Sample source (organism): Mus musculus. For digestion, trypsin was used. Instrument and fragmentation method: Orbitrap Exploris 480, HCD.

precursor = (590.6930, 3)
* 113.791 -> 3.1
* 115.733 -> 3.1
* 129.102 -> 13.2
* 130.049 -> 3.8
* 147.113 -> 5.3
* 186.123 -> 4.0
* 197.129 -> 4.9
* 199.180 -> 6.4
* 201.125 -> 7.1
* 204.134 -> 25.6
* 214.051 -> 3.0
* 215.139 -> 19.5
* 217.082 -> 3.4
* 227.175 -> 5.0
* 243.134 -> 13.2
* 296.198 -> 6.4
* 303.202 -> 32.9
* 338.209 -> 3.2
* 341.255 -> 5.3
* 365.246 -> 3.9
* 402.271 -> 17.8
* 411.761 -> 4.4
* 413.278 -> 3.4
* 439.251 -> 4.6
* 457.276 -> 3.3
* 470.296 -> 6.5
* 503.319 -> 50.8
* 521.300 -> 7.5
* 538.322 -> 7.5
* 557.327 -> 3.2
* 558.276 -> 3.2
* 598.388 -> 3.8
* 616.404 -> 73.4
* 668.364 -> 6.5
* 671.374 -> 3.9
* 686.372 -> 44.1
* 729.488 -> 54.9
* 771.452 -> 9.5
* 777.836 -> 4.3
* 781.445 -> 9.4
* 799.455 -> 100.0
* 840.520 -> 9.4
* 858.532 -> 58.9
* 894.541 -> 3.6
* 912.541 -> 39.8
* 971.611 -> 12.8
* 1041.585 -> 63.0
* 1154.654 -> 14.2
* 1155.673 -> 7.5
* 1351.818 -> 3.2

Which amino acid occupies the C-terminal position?
Lysine (K).

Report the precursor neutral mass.
That works out to 1769.057 Da: (m/z − 1.00728) × 3.

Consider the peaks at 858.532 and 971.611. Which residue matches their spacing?
The gap equals 113.079 and corresponds to leucine or isoleucine (L/I), which has a residue mass of 113.084.

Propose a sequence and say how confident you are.
KLVESELLEILTVVGK
Chance of being right: 0.99

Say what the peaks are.
147.113 y1, 204.134 y2, 303.202 y3, 402.271 y4, 503.319 y5, 616.404 y6, 729.488 y7, 365.246 y7++, 858.532 y8, 971.611 y9, 341.255 b3, 470.296 b4, 557.327 b5, 686.372 b6, 799.455 b7, 912.541 b8, 1041.585 b9, 521.300 b9++, 1154.654 b10, 129.102 y1-H2O, 186.123 y2-H2O, 598.388 y6-H2O, 840.520 y8-H2O, 668.364 b6-H2O, 781.445 b7-H2O, 197.129 internal LT-H2O, 199.180 internal LL-CO, 201.125 internal TV, 215.139 internal LT, 217.082 internal ES, 227.175 internal LL, 243.134 internal EL, 413.278 internal LTVV

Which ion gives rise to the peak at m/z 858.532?
The peak at m/z 858.532 is y8: the last 8 residues (EILTVVGK), charge 1+.

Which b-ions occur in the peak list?
b3, b4, b5, b6, b7, b8, b9 and b10.